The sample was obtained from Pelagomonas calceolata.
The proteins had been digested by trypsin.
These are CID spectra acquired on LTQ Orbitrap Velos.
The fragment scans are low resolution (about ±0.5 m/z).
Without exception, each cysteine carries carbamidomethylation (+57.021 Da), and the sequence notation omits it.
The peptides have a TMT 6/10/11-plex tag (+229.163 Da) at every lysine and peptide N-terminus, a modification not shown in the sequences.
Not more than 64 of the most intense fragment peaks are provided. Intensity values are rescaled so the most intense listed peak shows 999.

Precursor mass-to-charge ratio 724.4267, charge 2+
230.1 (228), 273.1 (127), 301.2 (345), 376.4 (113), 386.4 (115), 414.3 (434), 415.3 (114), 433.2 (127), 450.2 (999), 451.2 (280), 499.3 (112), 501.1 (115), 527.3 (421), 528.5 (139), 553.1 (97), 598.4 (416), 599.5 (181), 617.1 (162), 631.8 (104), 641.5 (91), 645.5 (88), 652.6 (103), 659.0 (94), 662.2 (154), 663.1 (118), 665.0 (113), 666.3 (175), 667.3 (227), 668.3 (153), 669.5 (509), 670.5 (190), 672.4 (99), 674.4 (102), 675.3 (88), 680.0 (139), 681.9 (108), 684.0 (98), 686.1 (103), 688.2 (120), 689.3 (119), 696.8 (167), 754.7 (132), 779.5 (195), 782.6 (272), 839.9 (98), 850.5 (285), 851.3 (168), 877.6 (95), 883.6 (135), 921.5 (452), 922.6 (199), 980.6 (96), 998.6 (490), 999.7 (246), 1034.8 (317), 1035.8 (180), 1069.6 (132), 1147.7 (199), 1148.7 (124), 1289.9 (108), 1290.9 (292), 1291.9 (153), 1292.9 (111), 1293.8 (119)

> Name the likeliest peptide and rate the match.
{"ALLAALTDAFGR": 0.99}

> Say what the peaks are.
450.2 is y4 | 669.5 is b5 | 998.6 is b8 | 921.5 is y9 | 414.3 is b2 | 527.3 is b3 | 598.4 is b4 | 301.2 is b1 | 850.5 is y8 | 451.2 is y4 isotope | 782.6 is b6 | 999.7 is b8 isotope | 922.6 is y9 isotope | 1147.7 is y11 | 779.5 is y7 | 670.5 is b5 isotope | 599.5 is b4 isotope | 666.3 is y6 | 851.3 is y8 isotope | 528.5 is b3 isotope | 883.6 is b7 | 1069.6 is b9 | 433.2 is y4-NH3 | 273.1 is a1 | 1148.7 is y11 isotope | 386.4 is a2 | 415.3 is b2 isotope | 499.3 is a3 | 980.6 is b8-H2O | 641.5 is a5